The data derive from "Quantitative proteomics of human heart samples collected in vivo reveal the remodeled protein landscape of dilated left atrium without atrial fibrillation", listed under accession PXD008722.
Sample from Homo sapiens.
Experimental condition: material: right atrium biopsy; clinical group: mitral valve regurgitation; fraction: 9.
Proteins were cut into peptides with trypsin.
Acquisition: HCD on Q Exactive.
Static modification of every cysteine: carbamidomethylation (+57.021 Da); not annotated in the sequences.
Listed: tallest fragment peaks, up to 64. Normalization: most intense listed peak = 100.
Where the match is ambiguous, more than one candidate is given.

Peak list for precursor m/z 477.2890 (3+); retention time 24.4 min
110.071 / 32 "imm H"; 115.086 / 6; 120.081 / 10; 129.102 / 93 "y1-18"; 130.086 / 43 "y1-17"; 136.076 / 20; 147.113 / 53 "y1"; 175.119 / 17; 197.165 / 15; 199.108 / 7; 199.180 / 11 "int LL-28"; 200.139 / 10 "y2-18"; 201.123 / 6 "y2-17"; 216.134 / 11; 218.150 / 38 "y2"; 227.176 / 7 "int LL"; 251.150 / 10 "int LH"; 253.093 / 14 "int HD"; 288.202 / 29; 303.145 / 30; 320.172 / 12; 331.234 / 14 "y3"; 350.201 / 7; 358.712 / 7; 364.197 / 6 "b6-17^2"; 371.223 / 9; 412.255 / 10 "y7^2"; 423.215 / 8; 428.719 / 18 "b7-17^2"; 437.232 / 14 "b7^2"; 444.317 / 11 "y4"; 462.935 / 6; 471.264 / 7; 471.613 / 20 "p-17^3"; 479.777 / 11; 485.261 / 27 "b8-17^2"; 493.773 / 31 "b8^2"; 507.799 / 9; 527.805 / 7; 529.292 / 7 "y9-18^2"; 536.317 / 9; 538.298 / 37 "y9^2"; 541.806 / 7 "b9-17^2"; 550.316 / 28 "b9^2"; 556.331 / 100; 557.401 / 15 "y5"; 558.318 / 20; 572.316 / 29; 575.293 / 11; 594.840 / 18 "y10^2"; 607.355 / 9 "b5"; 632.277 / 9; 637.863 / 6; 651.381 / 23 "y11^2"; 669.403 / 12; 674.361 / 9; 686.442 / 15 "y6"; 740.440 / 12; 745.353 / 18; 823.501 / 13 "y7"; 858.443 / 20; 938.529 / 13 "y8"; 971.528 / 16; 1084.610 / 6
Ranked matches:
  KLLHDHELLLAK	99%
Chemical formula: C66H112N18O17
Monoisotopic mass: 1428.8453 Da
Precursor mass error: -0.1 ppm
Matched intensity: 57%
Source protein: Coiled-coil domain-containing protein 141 (CCDC141, Q6ZP82)
Protein's organism: Homo sapiens
Neutral mass: 1428.845 Da
Residues whose order the peaks leave open: none